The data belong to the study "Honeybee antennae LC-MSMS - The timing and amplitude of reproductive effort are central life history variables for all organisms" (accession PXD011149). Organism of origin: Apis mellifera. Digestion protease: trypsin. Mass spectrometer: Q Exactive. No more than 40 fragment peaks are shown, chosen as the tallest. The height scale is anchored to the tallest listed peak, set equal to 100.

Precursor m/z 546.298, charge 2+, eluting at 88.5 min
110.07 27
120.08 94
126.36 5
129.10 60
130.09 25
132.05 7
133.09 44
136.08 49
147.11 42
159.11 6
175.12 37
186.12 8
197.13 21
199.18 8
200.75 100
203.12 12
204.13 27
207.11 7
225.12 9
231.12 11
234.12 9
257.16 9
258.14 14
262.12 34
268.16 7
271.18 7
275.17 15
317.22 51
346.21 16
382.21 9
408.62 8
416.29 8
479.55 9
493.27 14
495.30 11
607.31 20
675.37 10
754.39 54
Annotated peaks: 147.11: y1; 275.17: y2; 346.21: y3; 493.27: y4; 607.31: y5; 754.39: y6; 225.12: b2; 129.10: y1-H2O; 130.09: y1-NH3; 257.16: y2-H2O; 258.14: y2-NH3; 207.11: b2-H2O; 197.13: a2; 120.08: immonium F
Candidates, best first:
- [Gln->pyro-Glu]-QLIFNFAQK - confident, 99%
Modified residues: cyclisation to pyroglutamate on the N-terminus | Chemical formula: C53H78N12O13 | Calculated mass: 1090.5811 Da | Share of listed intensity explained: 44% | Cleavages seen: 7 of 8 | Source protein: Isovaleryl-CoA dehydrogenase, mitochondrial (LOC408288, A0A7M7GTY4) | Position in protein: 50-58 | Order not fixed by the main ion series: Q1-L2